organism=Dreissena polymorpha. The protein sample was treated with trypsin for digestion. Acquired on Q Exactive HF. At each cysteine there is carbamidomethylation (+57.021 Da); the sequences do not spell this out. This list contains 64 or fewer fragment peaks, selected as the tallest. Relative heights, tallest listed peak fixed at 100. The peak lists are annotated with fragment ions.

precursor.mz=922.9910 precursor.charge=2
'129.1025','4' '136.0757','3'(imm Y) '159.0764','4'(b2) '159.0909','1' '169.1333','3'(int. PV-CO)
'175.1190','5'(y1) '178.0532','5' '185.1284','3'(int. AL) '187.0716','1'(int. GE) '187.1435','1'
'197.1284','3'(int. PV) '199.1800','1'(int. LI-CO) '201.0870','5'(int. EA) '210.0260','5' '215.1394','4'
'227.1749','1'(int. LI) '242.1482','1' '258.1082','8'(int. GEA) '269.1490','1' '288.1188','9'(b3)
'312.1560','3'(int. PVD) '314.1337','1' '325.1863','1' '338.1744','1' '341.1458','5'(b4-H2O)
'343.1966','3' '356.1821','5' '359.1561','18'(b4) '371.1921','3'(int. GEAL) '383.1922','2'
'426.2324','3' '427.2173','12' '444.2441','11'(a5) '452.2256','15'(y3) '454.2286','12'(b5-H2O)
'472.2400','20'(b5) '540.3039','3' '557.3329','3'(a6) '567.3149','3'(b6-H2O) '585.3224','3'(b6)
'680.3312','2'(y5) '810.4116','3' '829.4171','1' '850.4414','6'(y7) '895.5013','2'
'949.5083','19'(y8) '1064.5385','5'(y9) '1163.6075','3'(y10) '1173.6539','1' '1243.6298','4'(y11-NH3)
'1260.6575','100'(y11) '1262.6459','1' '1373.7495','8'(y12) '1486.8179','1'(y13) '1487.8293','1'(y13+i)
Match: TGEALIPVDVGILDNYR
Reliability: 0.99
Next best: -
Modifications: none | Error: -0.3 ppm | Bond coverage: 12 of 16 | Protein match: T-complex protein 1 subunit zeta (DPMN_011215, A0A9D4N4L4) | Protein's organism: Dreissena polymorpha